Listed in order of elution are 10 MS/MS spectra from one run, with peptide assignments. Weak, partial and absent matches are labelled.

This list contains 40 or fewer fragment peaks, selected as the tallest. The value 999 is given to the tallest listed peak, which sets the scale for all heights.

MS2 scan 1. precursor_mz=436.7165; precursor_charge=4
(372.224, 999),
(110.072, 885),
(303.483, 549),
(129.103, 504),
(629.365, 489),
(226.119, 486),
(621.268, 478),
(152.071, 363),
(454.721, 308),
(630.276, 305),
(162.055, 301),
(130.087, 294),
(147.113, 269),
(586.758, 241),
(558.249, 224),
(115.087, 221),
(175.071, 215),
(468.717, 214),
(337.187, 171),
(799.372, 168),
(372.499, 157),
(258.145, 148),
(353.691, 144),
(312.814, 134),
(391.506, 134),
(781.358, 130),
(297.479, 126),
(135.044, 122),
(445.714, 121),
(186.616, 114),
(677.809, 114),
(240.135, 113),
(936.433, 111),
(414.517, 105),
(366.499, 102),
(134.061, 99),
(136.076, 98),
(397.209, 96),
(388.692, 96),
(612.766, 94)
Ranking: no confident match

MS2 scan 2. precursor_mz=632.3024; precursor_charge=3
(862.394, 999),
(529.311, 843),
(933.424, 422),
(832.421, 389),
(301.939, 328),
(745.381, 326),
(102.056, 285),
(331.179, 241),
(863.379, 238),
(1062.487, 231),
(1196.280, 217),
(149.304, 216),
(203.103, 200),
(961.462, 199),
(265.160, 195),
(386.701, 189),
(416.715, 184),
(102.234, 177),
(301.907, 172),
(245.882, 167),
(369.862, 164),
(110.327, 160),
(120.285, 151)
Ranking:
1) RSLTSSDDAESSEPERK picked at isotope +1	0.90
Peaks accounted for: y4 529.311; y4^2+ 265.160; y6 745.381; y7 832.421; y7^2+ 416.715; y8 961.462; b8 862.394; b9 933.424; b10 1062.487; imm E 102.056

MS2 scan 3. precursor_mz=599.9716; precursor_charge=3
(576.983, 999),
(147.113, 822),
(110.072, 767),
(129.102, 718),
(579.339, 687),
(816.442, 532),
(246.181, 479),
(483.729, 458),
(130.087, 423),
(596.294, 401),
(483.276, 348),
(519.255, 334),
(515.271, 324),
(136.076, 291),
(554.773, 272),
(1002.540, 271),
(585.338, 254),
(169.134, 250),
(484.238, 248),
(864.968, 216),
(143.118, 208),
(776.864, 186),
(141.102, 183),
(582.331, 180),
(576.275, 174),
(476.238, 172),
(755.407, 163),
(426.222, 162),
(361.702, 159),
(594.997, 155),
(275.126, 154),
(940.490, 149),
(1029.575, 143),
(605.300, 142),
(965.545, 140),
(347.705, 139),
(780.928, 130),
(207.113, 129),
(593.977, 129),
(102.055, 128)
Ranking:
1) RDLLSHEDAATLN(+0.98)DVK	0.95
Peaks accounted for: y1 147.113; y2 246.181; y4 476.238; b5 585.338; b6^2+ 361.702; b7^2+ 426.222; b9^2+ 519.255; b10^2+ 554.773; b11^2+ 605.300; b14^2+ 776.864; y1-H2O 129.102; y1-NH3 130.087; b11-H2O^2+ 596.294; imm E 102.055; imm H 110.072

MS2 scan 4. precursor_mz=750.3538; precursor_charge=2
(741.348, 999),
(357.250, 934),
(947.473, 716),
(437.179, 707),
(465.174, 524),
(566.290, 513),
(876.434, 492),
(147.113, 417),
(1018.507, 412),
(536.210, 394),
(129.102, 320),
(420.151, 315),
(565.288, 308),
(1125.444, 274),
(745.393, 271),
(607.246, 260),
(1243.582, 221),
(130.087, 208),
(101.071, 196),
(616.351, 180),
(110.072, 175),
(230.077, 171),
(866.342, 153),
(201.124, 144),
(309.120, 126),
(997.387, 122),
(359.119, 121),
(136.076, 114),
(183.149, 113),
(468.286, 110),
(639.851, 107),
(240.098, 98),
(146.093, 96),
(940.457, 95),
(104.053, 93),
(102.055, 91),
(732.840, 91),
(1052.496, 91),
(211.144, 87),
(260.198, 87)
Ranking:
1) QQD(-18.01)GAAAMEMQPLK	0.85
Peaks accounted for: y1 147.113; y2 260.198; y3 357.250; y5 616.351; y6 745.393; y7 876.434; y8 947.473; y9 1018.507; y12 1243.582; y1-H2O 129.102; y1-NH3 130.087; y4-NH3 468.286; b2-NH3 240.098; b5-NH3 465.174; b6-NH3 536.210; b7-NH3 607.246; b9-H2O 866.342; b10-H2O 997.387; b11-H2O 1125.444; a1 101.071; prec-H2O^2+ 741.348; int. PL-CO 183.149; int. PL 211.144; imm E 102.055; imm M 104.053

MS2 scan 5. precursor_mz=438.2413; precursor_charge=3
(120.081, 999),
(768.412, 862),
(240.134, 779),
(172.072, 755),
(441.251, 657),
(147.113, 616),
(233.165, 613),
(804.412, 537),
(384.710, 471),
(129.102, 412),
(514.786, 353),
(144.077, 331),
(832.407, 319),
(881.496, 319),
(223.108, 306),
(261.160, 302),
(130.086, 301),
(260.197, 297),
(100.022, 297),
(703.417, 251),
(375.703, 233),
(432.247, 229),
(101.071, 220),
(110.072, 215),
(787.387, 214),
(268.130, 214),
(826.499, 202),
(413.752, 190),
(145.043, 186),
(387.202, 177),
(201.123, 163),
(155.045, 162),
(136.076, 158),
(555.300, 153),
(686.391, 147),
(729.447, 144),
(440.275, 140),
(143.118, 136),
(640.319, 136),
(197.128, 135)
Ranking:
1) AAAAAAAAAAAVEQR	0.30
2) AGKLIENVDPEK	0.15
Another sequence also explains some of the peaks.
Peaks accounted for (best match): y11^2+ 514.786; b12 881.496; imm Q 101.071

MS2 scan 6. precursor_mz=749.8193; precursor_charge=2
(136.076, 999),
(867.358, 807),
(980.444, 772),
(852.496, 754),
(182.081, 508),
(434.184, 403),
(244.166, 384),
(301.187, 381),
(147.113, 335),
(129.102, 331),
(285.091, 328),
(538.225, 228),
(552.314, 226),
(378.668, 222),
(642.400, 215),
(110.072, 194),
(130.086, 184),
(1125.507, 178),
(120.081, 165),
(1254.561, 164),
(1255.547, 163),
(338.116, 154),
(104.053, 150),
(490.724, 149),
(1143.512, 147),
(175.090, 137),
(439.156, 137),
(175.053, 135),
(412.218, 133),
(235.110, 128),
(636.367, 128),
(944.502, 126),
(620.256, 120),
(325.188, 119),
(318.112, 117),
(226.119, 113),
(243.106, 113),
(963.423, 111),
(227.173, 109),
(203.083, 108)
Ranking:
1) DHADVSNQLYACY	0.99
Peaks accounted for: y1 182.081; y2 285.091; b4 439.156; b5 538.225; b8 867.358; b8^2+ 434.184; b9 980.444; b9^2+ 490.724; b10 1143.512; y3-H2O 338.116; b9-NH3 963.423; b10-H2O 1125.507; int. AC 175.053; int. YA 235.110; imm H 110.072; imm Y 136.076

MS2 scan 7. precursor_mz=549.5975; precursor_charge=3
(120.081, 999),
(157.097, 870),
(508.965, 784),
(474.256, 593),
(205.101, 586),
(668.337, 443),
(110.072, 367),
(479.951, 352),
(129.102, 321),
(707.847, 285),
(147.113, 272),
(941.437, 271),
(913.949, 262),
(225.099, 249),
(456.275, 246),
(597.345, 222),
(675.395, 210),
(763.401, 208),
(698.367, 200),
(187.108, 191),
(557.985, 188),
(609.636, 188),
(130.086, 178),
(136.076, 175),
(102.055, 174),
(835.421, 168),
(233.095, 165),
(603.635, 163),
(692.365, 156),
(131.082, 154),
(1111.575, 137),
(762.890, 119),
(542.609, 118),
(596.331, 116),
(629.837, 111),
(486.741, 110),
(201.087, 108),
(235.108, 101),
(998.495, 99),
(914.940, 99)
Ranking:
1) TMAEIEHFVDPTEK	0.90
Peaks accounted for: y1 147.113; y4 474.256; y7 835.421; y8^2+ 486.741; y12^2+ 707.847; b2 233.095; y1-H2O 129.102; y1-NH3 130.086; a2 205.101; imm E 102.055; imm H 110.072; imm F 120.081

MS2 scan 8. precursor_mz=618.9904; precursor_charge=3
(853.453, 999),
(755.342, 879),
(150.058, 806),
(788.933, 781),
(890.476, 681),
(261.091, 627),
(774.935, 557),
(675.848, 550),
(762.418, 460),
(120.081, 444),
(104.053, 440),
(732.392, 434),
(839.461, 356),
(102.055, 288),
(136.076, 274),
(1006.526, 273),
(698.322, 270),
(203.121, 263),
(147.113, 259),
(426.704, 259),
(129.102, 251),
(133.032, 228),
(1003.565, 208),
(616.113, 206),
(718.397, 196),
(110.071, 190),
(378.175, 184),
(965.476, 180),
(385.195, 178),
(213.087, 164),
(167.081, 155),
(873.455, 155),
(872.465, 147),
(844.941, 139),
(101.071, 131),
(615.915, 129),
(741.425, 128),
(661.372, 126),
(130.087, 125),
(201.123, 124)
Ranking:
1) NNRPSEGPLQTRLLEM	0.99
Peaks accounted for: y1 150.058; y5 661.372; y6 762.418; y7 890.476; y8 1003.565; b3 385.195; b6 698.322; b7 755.342; b7^2+ 378.175; b8^2+ 426.704; b9 965.476; b12^2+ 675.848; b13^2+ 732.392; b14^2+ 788.933; b15^2+ 853.453; y2-H2O 261.091; y7-H2O 872.465; y7-NH3 873.455; b15-NH3^2+ 844.941; imm Q 101.071; imm E 102.055; imm M 104.053

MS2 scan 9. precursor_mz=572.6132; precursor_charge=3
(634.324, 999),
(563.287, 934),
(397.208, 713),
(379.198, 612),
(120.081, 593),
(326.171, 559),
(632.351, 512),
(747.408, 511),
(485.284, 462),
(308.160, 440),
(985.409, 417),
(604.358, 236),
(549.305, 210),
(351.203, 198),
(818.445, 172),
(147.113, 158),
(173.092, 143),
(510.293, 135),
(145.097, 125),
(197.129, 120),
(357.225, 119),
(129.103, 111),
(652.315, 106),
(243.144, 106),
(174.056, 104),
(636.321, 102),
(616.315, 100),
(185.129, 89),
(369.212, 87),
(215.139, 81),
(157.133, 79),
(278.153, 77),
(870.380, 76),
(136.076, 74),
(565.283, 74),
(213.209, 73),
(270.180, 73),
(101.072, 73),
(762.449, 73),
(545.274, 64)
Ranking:
1) RSIQFVDW(+31.99)CPTGFK	0.80
2) RSIQFVDWC(+31.99)PTGFK	0.05
Too few site-determining ions to place the modification firmly.
Peaks accounted for (best match): y1 147.113; y3 351.203; y5 549.305; y6 652.315; y7 870.380; y8 985.409; b3 357.225; b4 485.284; b4^2+ 243.144; b5 632.351; y1-H2O 129.103; a5 604.358; imm Q 101.072; imm F 120.081

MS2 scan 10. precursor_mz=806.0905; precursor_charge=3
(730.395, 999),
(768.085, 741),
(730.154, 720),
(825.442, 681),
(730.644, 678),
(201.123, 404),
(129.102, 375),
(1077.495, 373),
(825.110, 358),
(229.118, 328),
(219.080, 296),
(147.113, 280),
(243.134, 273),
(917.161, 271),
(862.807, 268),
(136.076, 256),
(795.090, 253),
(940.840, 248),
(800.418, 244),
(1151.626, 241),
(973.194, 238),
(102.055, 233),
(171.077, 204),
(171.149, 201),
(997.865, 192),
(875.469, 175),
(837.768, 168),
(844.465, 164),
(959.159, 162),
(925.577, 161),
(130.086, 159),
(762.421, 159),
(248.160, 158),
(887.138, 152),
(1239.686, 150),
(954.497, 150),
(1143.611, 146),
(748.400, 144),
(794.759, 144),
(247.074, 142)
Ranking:
1) VVLLRNMVGAGEVDEDLEVETK picked at isotope +1	0.60
Peaks accounted for: y1 147.113; y2 248.160; y9 1077.495; b8 925.577; b12 1239.686; y1-H2O 129.102; y1-NH3 130.086; a2 171.149; imm E 102.055

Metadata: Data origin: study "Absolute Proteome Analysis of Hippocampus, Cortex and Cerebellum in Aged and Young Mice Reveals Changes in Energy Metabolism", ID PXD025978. Sample organism: Mus musculus. The sample: strain: C57BL/10J; extract: SDS lysate, MED FASP LysC and trypsin digest. Digestion: trypsin. Which instrument and fragmentation? Q Exactive HF and HCD.